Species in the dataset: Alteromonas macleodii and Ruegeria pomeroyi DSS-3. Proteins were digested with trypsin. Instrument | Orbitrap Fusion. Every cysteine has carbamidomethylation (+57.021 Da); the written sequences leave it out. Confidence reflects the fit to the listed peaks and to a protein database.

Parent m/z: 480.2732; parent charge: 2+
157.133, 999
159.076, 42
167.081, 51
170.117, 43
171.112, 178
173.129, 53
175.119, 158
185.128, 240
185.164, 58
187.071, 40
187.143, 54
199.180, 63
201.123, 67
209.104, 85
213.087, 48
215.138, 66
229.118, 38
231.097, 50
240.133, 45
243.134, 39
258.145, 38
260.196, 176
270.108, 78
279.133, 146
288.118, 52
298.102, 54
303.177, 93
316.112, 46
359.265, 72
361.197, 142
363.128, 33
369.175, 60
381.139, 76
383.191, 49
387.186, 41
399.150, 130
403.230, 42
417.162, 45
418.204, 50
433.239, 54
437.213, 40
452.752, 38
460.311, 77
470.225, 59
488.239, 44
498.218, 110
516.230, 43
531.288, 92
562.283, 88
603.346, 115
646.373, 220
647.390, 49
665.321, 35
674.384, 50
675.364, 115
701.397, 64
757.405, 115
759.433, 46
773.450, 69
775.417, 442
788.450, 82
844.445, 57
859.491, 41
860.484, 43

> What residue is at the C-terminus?
K, that is, lysine.

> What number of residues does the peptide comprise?
A total of 9 residues.

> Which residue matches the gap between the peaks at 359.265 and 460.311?
Delta = 101.046; match: threonine (T) (residue mass 101.048).

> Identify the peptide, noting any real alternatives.
- AIEGETVLK (confidence 99%)

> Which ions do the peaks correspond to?
260.196 (y2); 359.265 (y3); 460.311 (y4); 646.373 (y6); 775.417 (y7); 185.128 (b2); 757.405 (y7-H2O); 157.133 (a2); 270.108 (int(GET-H2O)); 288.118 (int(GET)); 298.102 (int(EGE-H2O)); 316.112 (int(EGE)); 387.186 (int(GETV)); 417.162 (int(EGET))

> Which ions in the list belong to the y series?
y2, y3, y4, y6 and y7.